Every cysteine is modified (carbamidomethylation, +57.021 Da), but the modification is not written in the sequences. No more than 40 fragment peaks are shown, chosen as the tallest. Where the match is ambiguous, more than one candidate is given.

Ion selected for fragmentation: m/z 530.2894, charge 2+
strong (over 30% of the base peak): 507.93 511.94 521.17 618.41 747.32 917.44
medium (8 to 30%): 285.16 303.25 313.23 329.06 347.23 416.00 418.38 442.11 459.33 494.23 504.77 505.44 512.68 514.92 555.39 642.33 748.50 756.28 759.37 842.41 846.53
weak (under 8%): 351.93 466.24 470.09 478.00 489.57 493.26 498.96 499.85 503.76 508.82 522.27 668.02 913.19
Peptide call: AAAVELSAEAK [very high, 99%]
Chemical formula: C45H78N12O17; Theoretical neutral mass: 1058.5608 Da; Precursor mass error: +3.3 ppm; Bond coverage: 8 of 10; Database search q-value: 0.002; Protein's organism: Trypanosoma brucei; Precursor neutral mass: 1058.564 Da; Order not shown by the fragments: A10-K11
Peak annotations: {"y7": 747.32, "p-H2O++": 521.17, "y9": 917.44, "y6": 618.41, "y8": 846.53, "y5": 505.44, "b6": 555.39, "b5": 442.11, "y4": 418.38, "y7 isotope": 748.50, "b7": 642.33, "a4": 285.16, "b4": 313.23, "b9": 842.41, "y9++": 459.33, "y3": 347.23}

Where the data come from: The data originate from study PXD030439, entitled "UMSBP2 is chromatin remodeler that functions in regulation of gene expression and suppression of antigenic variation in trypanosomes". Organism: Trypanosoma brucei. Conditions of this sample: material: cell lysate; treatment: affinity pull-down with TbUMSBP2 bait; extract: high-salt eluate, SDS-PAGE gel band, tryptic digest. Proteolysis was carried out with trypsin. Note that the data were acquired on LTQ Orbitrap with CID fragmentation. MS2 resolution: low (0.5 m/z tolerance).